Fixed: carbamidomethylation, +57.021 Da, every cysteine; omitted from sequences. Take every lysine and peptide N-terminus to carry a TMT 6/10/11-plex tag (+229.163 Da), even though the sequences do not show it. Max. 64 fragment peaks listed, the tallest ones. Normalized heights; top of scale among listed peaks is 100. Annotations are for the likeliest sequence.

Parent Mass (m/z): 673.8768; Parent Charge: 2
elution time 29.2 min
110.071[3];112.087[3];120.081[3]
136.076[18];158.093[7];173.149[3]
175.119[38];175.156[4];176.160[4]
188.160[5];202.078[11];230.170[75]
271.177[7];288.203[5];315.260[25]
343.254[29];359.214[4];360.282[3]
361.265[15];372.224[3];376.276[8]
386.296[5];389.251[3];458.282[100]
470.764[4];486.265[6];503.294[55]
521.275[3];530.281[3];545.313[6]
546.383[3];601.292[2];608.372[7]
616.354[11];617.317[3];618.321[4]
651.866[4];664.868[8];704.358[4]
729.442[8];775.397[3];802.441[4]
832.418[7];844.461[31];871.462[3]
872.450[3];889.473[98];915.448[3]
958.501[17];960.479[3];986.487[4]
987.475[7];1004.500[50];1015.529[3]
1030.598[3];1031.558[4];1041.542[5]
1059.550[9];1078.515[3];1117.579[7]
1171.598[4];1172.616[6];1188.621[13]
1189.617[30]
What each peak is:
R-NH3 immonium: 112.09
y1-NH3: 158.09
y1: 175.12
intact tag: 230.17
y2-NH3: 271.18
y2: 288.20
a1: 315.26
b1: 343.25
y3-NH3: 372.22
y3: 389.25
b2: 458.28
y4-NH3: 486.27
y4: 503.29
b3: 545.31
y5-NH3: 601.29
b4: 616.35
y5: 618.32
prec-H2O²⁺: 664.87
b5: 729.44
y7: 802.44
b6: 844.46
y8-H2O: 871.46
y8-NH3: 872.45
y8: 889.47
b7: 958.50
y9-H2O: 986.49
y9-NH3: 987.48
y9: 1004.50
a8: 1031.56
b8-H2O: 1041.54
b8: 1059.55
Candidate peptides:
- IN[Deamidated]SALDNTLR 0.99
Mods: deamidation on N2
Calculated monoisotopic mass: 1345.7404 Da
Precursor mass error: -1.0 ppm
Matched intensity: 76%
Backbone bonds with an ion: 9 of 9
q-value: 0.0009

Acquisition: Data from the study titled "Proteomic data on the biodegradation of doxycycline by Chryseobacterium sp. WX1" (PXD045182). Origin (species): Chryseobacterium sp. P567. A doxycycline-degrading bacterium, Chryseobacterium sp. WX1, was studied to understand the molecular basis of doxycycline degradation. Cells were grown in triplicate in degradation medium with or without doxycycline (50 mg/L) for 24 h, and proteomes were compared by TMT-labelled quantitative proteomics, with the pooled TMT sample fractionated into 14 runs. Experimental condition: strain: WX1; material: cells; time: 24 h; medium: doxycycline degradation medium. Digestion: trypsin. Which instrument and fragmentation? Orbitrap Exploris 480 and HCD.